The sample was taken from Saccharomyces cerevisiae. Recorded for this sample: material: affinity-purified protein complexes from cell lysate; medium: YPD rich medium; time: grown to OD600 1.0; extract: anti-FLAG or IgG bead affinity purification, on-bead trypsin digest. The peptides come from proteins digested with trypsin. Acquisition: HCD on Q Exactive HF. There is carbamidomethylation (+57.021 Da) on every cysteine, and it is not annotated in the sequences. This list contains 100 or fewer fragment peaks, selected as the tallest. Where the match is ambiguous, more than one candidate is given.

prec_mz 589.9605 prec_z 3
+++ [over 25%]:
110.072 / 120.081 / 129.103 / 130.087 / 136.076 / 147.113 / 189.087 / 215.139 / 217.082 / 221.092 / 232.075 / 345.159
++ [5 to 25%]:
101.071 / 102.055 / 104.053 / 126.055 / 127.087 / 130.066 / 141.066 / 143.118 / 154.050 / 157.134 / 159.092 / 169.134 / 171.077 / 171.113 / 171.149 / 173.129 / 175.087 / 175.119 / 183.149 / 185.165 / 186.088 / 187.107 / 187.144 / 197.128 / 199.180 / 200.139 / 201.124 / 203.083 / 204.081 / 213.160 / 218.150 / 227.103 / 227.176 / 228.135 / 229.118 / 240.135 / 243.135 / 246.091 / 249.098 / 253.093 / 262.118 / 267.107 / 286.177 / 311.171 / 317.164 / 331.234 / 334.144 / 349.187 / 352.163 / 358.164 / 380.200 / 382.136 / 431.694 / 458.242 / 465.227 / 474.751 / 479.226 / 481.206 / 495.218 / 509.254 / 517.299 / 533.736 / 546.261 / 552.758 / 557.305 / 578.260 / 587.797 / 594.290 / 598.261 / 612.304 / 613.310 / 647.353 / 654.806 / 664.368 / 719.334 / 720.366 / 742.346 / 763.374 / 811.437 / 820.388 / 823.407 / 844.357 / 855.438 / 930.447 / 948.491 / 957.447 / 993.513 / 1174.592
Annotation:
147.113,y1
218.150,y2
331.234,y3
517.299,y5
664.368,y6
811.437,y7
948.491,y8
474.751,y8(2+)
1174.592,y10
587.797,y10(2+)
763.374,y13(2+)
509.254,y13(3+)
243.135,b2
495.218,b4
594.290,b5
820.388,b7
957.447,b8
479.226,b8(2+)
552.758,b9(2+)
654.806,b11(2+)
719.334,b12(2+)
129.103,y1-18
130.087,y1-17
200.139,y2-18
201.124,y2-17
215.139,a2
352.163,int. HDV
382.136,int. EHD
481.206,int. EHDV
102.055,Imm-E
110.072,Imm-H
120.081,Imm-F
Candidates, best first:
* IEHDVPEHFFGELAK (0.99)
PTMs: none | Theoretical neutral mass: 1766.8628 Da | Precursor error: -1.8 ppm | Intensity explained: 40% | Bonds covered: 11 of 14 | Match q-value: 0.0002 | Precursor neutral mass: 1766.860 Da | Peptide ends: one end was not made by the enzyme